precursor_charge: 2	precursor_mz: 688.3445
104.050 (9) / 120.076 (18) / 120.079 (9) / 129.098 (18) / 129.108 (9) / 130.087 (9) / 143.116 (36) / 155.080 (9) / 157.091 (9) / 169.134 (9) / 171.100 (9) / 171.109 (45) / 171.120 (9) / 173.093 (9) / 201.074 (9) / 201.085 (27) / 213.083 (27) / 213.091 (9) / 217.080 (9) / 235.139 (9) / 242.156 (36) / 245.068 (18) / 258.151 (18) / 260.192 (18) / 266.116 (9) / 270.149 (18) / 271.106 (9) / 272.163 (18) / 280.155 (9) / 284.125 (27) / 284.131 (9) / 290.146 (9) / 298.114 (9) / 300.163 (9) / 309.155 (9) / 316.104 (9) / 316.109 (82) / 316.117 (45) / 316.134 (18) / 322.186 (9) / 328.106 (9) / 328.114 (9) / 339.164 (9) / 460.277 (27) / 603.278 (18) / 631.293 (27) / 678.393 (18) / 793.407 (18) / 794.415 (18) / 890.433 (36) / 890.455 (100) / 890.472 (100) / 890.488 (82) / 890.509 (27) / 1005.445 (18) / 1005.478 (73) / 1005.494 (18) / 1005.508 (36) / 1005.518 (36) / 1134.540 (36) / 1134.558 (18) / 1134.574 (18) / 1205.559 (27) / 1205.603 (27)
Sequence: GLAEDPDAFAELK (confidence 99%)
Mods: none | Molecular formula: C61H94N14O22 | Monoisotopic mass: 1374.6667 Da | Mass error: +5.6 ppm | Intensity explained: 26% | Measured neutral mass: 1374.674 Da
Fragment annotation: 120.079: immonium F | 130.087: y1-NH3 | 143.116: a2 | 260.192: y2 | 284.125: internal PDA | 328.114: internal DPD | 460.277: y4 | 603.278: y11^2+ | 678.393: y6 | 793.407: y7 | 794.415: y7 M+1 | 890.455: y8 | 1005.494: y9 | 1134.540: y10 | 1205.559: y11

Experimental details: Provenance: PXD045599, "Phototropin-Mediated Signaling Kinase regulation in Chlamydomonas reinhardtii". Sample organism: Chlamydomonas reinhardtii. Peptides were produced with trypsin as the protease. Recorded on TripleTOF 5600.